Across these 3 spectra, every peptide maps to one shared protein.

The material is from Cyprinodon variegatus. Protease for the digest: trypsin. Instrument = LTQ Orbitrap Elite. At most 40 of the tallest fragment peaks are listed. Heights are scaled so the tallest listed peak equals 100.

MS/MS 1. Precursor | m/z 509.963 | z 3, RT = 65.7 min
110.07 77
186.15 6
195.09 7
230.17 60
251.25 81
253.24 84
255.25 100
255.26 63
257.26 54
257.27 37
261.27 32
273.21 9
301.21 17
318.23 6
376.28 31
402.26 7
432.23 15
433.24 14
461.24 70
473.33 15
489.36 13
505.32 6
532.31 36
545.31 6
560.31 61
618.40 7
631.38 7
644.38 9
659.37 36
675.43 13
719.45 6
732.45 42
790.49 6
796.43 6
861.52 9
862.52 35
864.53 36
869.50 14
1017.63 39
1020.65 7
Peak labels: 376.28 -> y1+, 489.36 -> y2+, 618.40 -> y3+, 675.43 -> y4+, 732.45 -> y5+, 869.50 -> y6+, 301.21 -> b1+, 461.24 -> b2+, 560.31 -> b3+, 659.37 -> b4+, 796.43 -> b5+, 273.21 -> a1+, 433.24 -> a2+, 532.31 -> a3+, 631.38 -> a4+, 110.07 -> imm H, 230.17 -> cleaved tag
Potential peptides:
#1 (tmt)-AC(cam)VVHGGELK(tmt) [99%]

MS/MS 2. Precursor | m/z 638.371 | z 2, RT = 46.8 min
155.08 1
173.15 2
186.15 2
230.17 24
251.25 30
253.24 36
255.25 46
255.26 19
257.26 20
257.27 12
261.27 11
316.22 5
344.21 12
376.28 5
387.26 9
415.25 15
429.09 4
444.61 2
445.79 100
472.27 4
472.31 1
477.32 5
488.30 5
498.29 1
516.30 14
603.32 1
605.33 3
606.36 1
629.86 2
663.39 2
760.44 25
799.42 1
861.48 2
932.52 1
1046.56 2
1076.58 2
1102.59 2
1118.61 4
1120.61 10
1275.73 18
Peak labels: 376.28 -> y1+, 477.32 -> y2+, 606.36 -> y3+, 663.39 -> y4+, 760.44 -> y5+, 861.48 -> y6+, 932.52 -> y7+, 344.21 -> b1+, 415.25 -> b2+, 516.30 -> b3+, 799.42 -> b6+, 498.29 -> b3-H2O+, 316.22 -> a1+, 387.26 -> a2+, 488.30 -> a3+, 629.86 -> precursor-NH3++, 1275.73 -> precursor+, 230.17 -> cleaved tag
Potential peptides:
#1 (tmt)-NATPGETK(tmt) [99%]

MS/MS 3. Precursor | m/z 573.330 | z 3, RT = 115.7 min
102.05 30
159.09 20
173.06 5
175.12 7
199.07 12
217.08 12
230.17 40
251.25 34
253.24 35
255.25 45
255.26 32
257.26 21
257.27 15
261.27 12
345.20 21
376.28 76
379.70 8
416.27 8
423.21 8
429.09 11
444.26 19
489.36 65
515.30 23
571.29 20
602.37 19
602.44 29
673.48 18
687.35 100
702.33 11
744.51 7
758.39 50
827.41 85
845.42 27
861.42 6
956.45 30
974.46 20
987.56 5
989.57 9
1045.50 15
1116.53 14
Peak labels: 376.28 -> y1+, 489.36 -> y2+, 602.44 -> y3+, 673.48 -> y4+, 744.51 -> y5+, 345.20 -> b1+, 444.26 -> b2+, 515.30 -> b3+, 687.35 -> b5+, 758.39 -> b6+, 845.42 -> b7+, 974.46 -> b8+, 1045.50 -> b9+, 1116.53 -> b10+, 827.41 -> b7-H2O+, 956.45 -> b8-H2O+, 416.27 -> a2+, 173.06 -> internal GD, 199.07 -> internal SE-H2O, 217.08 -> internal SE, 102.05 -> imm E, 230.17 -> cleaved tag
Potential peptides:
#1 (tmt)-DVAGDASEAALLK(tmt) [99%]

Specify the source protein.
Sodium/potassium-transporting ATPase subunit alpha (A0A3Q2FU86).

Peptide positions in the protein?
DVAGDASEAALLK (351-363), NATPGETK (400-407), ACVVHGGELK (567-576).

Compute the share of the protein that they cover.
Sequence coverage is 3% (31 of 928 residues).